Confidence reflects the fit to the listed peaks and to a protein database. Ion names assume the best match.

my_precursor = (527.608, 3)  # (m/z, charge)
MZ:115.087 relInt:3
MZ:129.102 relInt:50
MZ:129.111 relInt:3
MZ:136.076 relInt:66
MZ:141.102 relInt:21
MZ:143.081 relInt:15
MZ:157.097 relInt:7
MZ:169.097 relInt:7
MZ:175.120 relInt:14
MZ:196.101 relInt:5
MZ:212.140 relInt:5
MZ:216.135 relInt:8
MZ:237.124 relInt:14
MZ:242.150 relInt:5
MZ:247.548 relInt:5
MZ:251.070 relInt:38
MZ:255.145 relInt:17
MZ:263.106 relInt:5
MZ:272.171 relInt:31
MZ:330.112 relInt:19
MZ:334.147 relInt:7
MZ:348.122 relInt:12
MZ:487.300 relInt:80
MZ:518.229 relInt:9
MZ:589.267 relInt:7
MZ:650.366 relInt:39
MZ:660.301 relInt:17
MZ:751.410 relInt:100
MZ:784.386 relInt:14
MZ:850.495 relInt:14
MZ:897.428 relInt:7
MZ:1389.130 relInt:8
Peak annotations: 175.120 -> y_1 | 272.171 -> y_2 | 487.300 -> y_4 | 650.366 -> y_5 | 751.410 -> y_6 | 169.097 -> b_2 | 518.229 -> b_5 | 589.267 -> b_6 | 660.301 -> b_7 | 255.145 -> y_2-NH3 | 141.102 -> a_2 | 115.087 -> int AA-CO | 143.081 -> int AA | 216.135 -> int SK | 242.150 -> int VAA | 251.070 -> int SM(+31.99) | 263.106 -> int M(+31.99)V | 330.112 -> int PSM(+31.99)-H2O | 348.122 -> int PSM(+31.99) | 136.076 -> imm(Y)
Leading candidate: APSM(+31.99)VAAAVTYSKPR (85%); or none of these (15%)
Modifications: dioxidation on M4
Molecular formula: C68H113N19O22S
Bond coverage: 9 of 14
Protein: ATP synthase F(0) complex subunit g, mitochondrial (Atp5mg, Q9CPQ8)
Organism: Mus musculus
Measured neutral mass: 1579.802 Da
Residues whose order the peaks leave open: A1-P2, S3-V5, A8-V9, S12-K13

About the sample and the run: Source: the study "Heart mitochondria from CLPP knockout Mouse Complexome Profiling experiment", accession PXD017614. Sample from Mus musculus. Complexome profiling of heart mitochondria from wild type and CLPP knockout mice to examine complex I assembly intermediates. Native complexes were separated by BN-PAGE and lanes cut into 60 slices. Proteolysis: trypsin. Note that the instrument was Q Exactive. Multiply charged fragments may be listed at their singly charged m/z, since the data were charge-deconvoluted.